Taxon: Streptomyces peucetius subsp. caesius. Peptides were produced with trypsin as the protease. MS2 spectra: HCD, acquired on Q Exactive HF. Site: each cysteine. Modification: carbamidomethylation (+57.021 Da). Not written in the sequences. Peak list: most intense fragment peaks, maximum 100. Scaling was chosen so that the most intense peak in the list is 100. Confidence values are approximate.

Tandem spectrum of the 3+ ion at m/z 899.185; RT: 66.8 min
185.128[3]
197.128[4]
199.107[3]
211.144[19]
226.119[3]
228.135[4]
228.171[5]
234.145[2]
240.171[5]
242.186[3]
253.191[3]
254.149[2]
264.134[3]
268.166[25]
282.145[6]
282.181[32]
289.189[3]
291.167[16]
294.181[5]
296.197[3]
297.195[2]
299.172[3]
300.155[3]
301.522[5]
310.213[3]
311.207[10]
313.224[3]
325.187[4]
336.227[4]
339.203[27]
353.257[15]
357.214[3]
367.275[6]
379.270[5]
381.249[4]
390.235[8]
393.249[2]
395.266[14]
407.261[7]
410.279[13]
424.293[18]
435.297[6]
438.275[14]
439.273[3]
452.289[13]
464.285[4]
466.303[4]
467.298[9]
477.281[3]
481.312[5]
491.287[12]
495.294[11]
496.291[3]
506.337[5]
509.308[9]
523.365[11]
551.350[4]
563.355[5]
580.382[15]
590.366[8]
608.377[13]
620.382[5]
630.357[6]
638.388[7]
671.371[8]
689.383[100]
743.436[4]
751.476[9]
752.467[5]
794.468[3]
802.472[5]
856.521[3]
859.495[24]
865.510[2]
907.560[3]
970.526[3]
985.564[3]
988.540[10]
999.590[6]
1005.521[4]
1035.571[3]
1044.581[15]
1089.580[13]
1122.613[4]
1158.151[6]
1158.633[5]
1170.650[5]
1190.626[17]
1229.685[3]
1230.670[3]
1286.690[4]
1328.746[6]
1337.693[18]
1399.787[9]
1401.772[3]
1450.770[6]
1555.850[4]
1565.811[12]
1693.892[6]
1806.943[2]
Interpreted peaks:
  234.15 y2 +SK
  291.17 y3 +G
  390.24 y4 +V
  491.29 y5 +T
  689.38 y7 +PT
  802.47 y8 +I
  859.50 y9 +G
  988.54 y10 +E
  1089.58 y11 +T
  1190.63 y12 +T
  1337.69 y13 +F
  1450.77 y14 +I
  1565.81 y15 +D
  1693.89 y16 +K
  1044.58 y20++
  1122.61 y22++ +GV
  1158.15 y23++ +A
  268.17 b3 +LGP
  381.25 b4 +L
  452.29 b5 +A
  509.31 b6 +G
  608.38 b7 +V
  671.37 y7-H2O
  970.53 y10-H2O
  1035.57 y20-H2O++
  590.37 b7-H2O
  240.17 a3
  353.26 a4
  424.29 a5
  481.31 a6
  580.38 a7
  185.13 int(LA)
  197.13 int(VP)
  199.11 int(PT)
  211.14 int(PL)
  228.14 int(AGV)
  242.19 int(LK)
  254.15 int(GVP)
  282.15 int(EGI-H2O)
  282.18 int(PLA)
  300.16 int(EGI)
  310.21 int(VPL)
  313.22 int(ALK)
  325.19 int(AGVP)
  339.20 int(GPLA)
  357.21 int(LKD)
  395.27 int(PLAL)
  438.28 int(PLAGV)
  523.37 int(PLALK)
  638.39 int(PLALKD)
Possible sequences:
- LGPLAGVPLALKDIFTTEGIPTTVGSK, secure
Mods: none
Molecular formula: C124H207N29O37
Calculated mass: 2694.5208 Da
Matched intensity: 71%
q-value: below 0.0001
Precursor neutral mass: 2694.533 Da
Order taken from the database: L1-P3, P8-L11, P21-T22, S26-K27